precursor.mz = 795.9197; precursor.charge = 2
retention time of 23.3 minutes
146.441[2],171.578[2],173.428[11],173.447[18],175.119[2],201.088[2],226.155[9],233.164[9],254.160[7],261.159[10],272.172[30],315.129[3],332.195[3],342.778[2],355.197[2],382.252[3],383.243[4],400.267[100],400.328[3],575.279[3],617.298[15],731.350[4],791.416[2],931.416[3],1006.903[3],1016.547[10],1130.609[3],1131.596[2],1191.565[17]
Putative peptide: FLAENPKEFDPRK
Estimated confidence: 99%
PTMs: none | Share of listed intensity explained: 65% | Bonds covered: 6 of 12 | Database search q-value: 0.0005 | Precursor neutral mass: 1589.825 Da | Stretches of unproven order: F1-L2, P6-K7, E8-D10, P11-K13
Matched peaks:
400.267	y3+
791.416	y6+
1016.547	y8+
1130.609	y9+
261.159	b2+
332.195	b3+
575.279	b5+
1191.565	b10+
383.243	y3-NH3+
233.164	a2+
201.088	AE internal
226.155	PK internal
254.160	PR internal
315.129	AEN internal
355.197	PKE internal

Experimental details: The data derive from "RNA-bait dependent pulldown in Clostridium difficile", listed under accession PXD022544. Sample origin: Clostridioides difficile 630. Recorded for this sample: strain: 630; material: cell lysate; extract: RNA-bait pull-down eluate (streptavidin beads). Protein cleavage by trypsin. Recorded with HCD fragmentation (instrument: Orbitrap Fusion).